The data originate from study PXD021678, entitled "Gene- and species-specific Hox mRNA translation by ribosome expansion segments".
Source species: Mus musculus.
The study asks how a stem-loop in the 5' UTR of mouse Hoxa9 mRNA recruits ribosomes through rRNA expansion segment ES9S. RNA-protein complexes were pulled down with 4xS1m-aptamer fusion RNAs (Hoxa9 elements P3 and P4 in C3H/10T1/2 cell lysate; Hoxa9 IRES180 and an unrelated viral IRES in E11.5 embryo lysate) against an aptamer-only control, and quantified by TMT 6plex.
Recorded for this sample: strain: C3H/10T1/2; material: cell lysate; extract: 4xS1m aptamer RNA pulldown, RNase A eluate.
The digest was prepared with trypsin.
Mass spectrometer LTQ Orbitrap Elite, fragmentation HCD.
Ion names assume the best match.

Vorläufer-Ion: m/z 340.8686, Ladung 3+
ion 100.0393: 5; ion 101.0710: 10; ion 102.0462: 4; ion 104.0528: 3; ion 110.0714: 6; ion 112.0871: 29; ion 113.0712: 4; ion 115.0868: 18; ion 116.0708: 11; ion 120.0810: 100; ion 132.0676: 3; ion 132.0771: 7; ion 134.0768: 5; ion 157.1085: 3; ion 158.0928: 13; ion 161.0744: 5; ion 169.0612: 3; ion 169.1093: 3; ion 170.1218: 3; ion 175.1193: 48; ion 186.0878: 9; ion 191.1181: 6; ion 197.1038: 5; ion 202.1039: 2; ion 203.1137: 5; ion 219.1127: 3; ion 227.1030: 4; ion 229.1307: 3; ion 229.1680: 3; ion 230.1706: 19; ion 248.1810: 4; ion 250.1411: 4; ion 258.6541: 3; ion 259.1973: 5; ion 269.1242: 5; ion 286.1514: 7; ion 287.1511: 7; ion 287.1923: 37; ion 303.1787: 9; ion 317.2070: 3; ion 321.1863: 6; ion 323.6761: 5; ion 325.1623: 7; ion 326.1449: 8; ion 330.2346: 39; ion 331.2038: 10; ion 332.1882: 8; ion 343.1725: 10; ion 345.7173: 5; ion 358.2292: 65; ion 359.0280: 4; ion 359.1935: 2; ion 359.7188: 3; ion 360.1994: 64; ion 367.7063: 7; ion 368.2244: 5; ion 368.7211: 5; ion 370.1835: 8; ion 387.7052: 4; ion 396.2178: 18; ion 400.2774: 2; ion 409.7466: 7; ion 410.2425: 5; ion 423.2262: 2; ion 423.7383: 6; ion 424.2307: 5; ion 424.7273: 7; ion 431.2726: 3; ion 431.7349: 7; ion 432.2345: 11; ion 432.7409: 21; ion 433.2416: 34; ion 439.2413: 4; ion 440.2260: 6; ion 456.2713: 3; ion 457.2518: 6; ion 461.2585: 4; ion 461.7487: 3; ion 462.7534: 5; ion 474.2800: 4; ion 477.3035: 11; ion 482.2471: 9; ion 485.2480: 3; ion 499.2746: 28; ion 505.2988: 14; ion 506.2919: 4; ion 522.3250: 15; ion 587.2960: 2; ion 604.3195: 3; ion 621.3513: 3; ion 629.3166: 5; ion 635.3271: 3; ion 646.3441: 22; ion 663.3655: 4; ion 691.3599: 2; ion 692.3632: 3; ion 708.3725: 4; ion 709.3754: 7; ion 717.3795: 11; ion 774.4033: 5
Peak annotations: 175.1193 [y1 +R] | 303.1787 [y2 +Q] | 360.1994 [y3 +G] | 258.6541 [y4(2+) +R] | 663.3655 [y5 +F] | 332.1882 [y5(2+)] | 367.7063 [y6(2+) +A] | 287.1923 [b1 +(+229.16)-G] | 358.2292 [b2 +A] | 505.2988 [b3 +F] | 331.2038 [b4(2+) +R] | 157.1085 [y1-H2O] | 158.0928 [y1-NH3] | 286.1514 [y2-NH3] | 343.1725 [y3-NH3] | 499.2746 [y4-NH3] | 250.1411 [y4-NH3(2+)] | 646.3441 [y5-NH3] | 323.6761 [y5-NH3(2+)] | 717.3795 [y6-NH3] | 359.1935 [y6-NH3(2+)] | 259.1973 [a1] | 330.2346 [a2] | 477.3035 [a3] | 186.0878 [internal GQ] | 191.1181 [internal AF-CO] | 219.1127 [internal AF] | 432.2345 [internal AFRG] | 101.0710 [immonium Q] | 112.0871 [immonium R-NH3] | 120.0810 [immonium F] | 230.1706 [cleaved tag]
Likeliest peptide: (+229.16)-GAFRGQR
Probability correct: 0.99
PTMs: a TMT 6/10/11-plex tag on the N-terminus
Species: Mus musculus
Observed mass: 1019.584 Da
Order not shown by the fragments: none